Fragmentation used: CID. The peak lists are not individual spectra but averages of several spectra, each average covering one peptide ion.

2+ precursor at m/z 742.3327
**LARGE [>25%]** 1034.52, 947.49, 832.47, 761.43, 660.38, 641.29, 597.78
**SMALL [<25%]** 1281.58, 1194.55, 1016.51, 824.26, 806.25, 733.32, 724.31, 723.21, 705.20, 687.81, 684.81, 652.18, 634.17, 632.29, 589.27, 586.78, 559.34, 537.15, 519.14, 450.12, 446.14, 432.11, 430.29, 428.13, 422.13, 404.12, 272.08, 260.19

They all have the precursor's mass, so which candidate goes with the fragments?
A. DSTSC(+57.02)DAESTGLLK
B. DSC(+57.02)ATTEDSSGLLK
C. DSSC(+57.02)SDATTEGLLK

Candidate C.

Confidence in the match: very strong
Marked peaks: 260.19 y2 +LK, 430.29 y4 +GL, 559.34 y5 +E, 660.38 y6 +T, 761.43 y7 +T, 832.47 y8 +A, 947.49 y9 +D, 1034.52 y10 +S, 1194.55 y11 +C(+57.02), 597.78 y11++, 1281.58 y12 +S, 641.29 y12++, 684.81 y13++ +S, 450.12 b4, 537.15 b5 +S, 652.18 b6 +D, 723.21 b7 +A, 824.26 b8 +T, 1016.51 y10-H2O, 632.29 y12-H2O++, 272.08 b3-H2O, 432.11 b4-H2O, 519.14 b5-H2O, 634.17 b6-H2O, 705.20 b7-H2O, 806.25 b8-H2O, 422.13 a4, 733.32 parent-H2O++